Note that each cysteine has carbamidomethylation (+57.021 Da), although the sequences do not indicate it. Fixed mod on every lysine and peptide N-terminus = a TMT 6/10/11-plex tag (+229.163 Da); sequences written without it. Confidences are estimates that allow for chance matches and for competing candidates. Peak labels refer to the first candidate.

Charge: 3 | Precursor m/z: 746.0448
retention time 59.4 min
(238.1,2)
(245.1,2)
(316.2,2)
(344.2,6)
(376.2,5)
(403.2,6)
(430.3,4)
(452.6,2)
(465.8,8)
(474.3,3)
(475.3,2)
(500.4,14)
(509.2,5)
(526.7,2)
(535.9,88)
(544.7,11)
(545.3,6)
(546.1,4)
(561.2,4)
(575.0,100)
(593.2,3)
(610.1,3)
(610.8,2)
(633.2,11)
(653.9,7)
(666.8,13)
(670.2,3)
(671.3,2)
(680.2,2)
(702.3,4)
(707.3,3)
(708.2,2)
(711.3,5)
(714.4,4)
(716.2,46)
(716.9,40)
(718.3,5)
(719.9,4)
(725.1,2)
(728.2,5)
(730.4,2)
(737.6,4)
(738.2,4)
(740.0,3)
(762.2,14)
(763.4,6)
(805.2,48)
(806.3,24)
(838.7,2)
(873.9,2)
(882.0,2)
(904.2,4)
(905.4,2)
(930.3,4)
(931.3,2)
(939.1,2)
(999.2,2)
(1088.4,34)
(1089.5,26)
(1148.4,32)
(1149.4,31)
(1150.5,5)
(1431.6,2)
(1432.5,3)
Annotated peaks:
| m/z | ion |
|---|---|
| 403.2 | y8++ |
| 526.7 | y10++ |
| 544.7 | b9++ |
| 561.2 | y6 |
| 575.0 | y11++ |
| 593.2 | b10++ |
| 610.1 | y12++ |
| 633.2 | b4 |
| 653.9 | y13++ |
| 666.8 | b11++ |
| 707.3 | b12-H2O++ |
| 716.2 | b12++ |
| 738.2 | y15++ |
| 762.2 | b5 |
| 763.4 | b5 isotope |
| 805.2 | y8 |
| 806.3 | y8 isotope |
| 882.0 | b15++ |
| 904.2 | y9 |
| 905.4 | y9 isotope |
| 930.3 | b7 |
| 931.3 | b7 isotope |
| 1088.4 | b9 |
| 1089.5 | b9 isotope |
| 1148.4 | y11 |
| 1431.6 | b12 |
| 1432.5 | b12 isotope |
ID: QSTSEPASAPFVPFSGGGQR
Probability correct: 99%
Molecular formula: C95[13C]4H151N26[15N]O32
Cleavages seen: 10 of 19
Protein match: Tether containing UBX domain for GLUT4 (Aspscr1, Q8VBT9)
Residues: 247-266
Neutral mass: 2235.113 Da
Residues whose order the peaks leave open: Q1-S4, P6-A7, P13-F14, G16-R20

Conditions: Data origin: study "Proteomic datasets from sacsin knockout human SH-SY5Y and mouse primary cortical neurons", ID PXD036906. The sample analysed here came from Mus musculus. Proteins were cut into peptides with trypsin. Method used for fragmentation: CID. Fragments were measured at unit resolution, so match them within 0.5 m/z.